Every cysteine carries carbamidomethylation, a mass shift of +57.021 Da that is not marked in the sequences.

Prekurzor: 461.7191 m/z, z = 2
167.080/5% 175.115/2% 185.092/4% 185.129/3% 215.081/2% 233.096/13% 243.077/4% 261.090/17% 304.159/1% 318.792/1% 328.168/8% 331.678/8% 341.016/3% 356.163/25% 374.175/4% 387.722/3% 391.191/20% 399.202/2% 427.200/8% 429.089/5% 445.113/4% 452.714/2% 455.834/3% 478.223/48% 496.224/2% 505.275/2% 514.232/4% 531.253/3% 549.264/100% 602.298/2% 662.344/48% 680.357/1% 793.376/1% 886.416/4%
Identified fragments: 175.115 is y1 | 185.129 is int IA | 233.096 is a2 | 243.077 is b2-H2O | 261.090 is b2 | 304.159 is y2 | 331.678 is y6^2 | 356.163 is b3-H2O | 374.175 is b3 | 391.191 is y3 | 427.200 is b4-H2O | 452.714 is prec-H2O^2 | 478.223 is y4 | 514.232 is b5-H2O | 531.253 is y5-H2O | 549.264 is y5 | 662.344 is y6 | 793.376 is y7
Top hit: EMIASSER, high
Modifications: none | Elemental formula: C36H63N11O15S | Calculated mass: 921.4226 Da | Intensity explained: 85% | Bonds covered: 7 of 7 | From protein: glutamate--tRNA ligase (CEY00_Acc18768, A0A2R6QIG1)

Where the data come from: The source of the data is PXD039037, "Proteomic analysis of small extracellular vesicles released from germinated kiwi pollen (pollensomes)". The sample was taken from Actinidia chinensis. The sample: material: extracellular vesicles from pollen; treatment: germinated pollen; medium: germination medium (10% sucrose, boric acid, calcium nitrate). Digest: trypsin. Instrument | TripleTOF 6600.